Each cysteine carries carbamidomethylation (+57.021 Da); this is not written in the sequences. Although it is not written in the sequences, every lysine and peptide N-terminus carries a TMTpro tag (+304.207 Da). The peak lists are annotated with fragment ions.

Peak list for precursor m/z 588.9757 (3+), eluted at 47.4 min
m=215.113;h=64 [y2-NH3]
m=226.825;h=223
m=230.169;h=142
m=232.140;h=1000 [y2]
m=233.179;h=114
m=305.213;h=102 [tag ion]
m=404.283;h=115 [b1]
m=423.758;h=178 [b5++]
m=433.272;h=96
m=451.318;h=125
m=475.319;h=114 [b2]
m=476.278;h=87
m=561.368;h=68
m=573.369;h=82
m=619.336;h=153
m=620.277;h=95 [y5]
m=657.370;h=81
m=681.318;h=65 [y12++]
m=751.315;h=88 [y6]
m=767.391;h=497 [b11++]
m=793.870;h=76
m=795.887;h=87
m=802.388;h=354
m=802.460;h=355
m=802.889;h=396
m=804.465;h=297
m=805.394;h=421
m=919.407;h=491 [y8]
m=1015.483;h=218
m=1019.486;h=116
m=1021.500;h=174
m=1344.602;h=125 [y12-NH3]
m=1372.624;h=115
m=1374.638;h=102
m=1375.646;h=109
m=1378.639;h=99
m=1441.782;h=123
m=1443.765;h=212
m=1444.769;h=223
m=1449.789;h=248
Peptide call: VASQRPAMWSN[Deamidated]GR, confident, 99%
Modifications: deamidation on N11; Chemical formula: C69[13C]7H122N22[15N]2O22S; Calculated monoisotopic mass: 1763.9062 Da; Precursor error: -0.5 ppm; Cleavages seen: 6 of 12; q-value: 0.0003; Protein: Prepilin-type N-terminal cleavage/methylation domain-containing protein (Bd2210, Q6ML13); Location: 160-172; Measured neutral mass: 1763.905 Da

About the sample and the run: Proteins were subjected to digestion with trypsin. For these measurements the instrument was Orbitrap Fusion Lumos.